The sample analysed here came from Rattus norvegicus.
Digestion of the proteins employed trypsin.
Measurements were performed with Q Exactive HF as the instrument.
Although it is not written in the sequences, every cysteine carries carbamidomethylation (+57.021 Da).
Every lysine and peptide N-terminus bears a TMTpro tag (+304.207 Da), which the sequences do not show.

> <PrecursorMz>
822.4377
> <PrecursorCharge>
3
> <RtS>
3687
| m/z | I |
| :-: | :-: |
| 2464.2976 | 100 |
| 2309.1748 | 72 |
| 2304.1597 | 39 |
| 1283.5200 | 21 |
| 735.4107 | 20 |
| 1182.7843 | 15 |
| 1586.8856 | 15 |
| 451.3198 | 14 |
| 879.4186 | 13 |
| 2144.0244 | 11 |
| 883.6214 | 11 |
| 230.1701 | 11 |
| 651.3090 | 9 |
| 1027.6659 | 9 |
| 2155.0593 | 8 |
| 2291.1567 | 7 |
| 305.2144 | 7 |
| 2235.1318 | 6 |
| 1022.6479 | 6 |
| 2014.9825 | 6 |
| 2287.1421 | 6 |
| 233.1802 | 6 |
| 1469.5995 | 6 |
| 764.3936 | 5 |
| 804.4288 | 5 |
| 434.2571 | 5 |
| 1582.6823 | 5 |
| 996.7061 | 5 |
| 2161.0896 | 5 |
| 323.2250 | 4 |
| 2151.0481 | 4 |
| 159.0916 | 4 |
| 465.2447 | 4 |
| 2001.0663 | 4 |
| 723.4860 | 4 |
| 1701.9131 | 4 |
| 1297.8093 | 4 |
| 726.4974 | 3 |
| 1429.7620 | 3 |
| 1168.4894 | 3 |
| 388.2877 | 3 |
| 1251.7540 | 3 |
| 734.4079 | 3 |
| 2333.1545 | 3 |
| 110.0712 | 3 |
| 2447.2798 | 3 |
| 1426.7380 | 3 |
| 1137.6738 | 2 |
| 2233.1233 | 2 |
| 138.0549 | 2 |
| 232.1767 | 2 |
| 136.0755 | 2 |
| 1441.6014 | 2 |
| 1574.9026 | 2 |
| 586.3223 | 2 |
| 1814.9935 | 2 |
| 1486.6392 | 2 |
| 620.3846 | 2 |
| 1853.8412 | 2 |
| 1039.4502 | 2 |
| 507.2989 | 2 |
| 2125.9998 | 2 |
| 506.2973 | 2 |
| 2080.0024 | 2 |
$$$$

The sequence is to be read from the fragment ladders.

Charge 3+ and m/z 822.4377 put the neutral mass of the precursor at 2464.291 Da.

From a start of water plus a proton (19.018), the y ions read from the C-terminal end:
y1 451.3198: +432.3020 = K(+304.21)
y2 883.6214: +432.3016 = K(+304.21)
y3 996.7061: +113.0847 = L/I
y4 1182.7843: +186.0782 = W
y5 1297.8093: +115.0250 = D
y7 1586.8856: +289.0763 = perhaps C(+57.02) + E (order unknown)
y8 1701.9131: +115.0275 = D
y9 1814.9935: +113.0804 = L/I
y 2001.0663: +186.0728 = perhaps W, or A + D, or E + G (order unknown)
From the last y ion to the intact peptide (MH+): 464.23 = C(+57.02) with the terminal +304.21

b series, read from the N-terminus, beginning at a proton (1.007):
b1 465.2447: +464.2374 = C(+57.02) with the terminal +304.21
b 651.3090: +186.0643 = perhaps W, or A + D, or E + G (order unknown)
b 764.3936: +113.0846 = L/I
b 879.4186: +115.0250 = D
b 1039.4502: +160.0316 = C(+57.02)
b 1168.4894: +129.0392 = E
b 1283.5200: +115.0306 = D
b 1469.5995: +186.0795 = W
b 1582.6823: +113.0828 = L/I
b 2014.9825: +432.3002 = K(+304.21)
From the end of the b ladder to the whole peptide (MH+, less water): 432.31 = K(+304.21)

So far the sequence reads C[186.0643 Da]LDCEDWLKK, with masses in place of the unread parts. L = Leu or Ile.

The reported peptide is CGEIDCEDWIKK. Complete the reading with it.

GE weighs 186.064, for the gap of 186.0643.
Total: 2464.291 Da calculated, 2464.291 Da from the precursor.

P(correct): 0.99
Matched peaks:
159.0916	imm. W
305.2144	cleaved tag
451.3198	y1
465.2447	b1
651.3090	b3
764.3936	b4
879.4186	b5
883.6214	y2
996.7061	y3
1039.4502	b6
1168.4894	b7
1182.7843	y4
1283.5200	b8
1297.8093	y5
1441.6014	a9
1469.5995	b9
1582.6823	b10
1586.8856	y7
1701.9131	y8
1814.9935	y9
2001.0663	y11
2014.9825	b11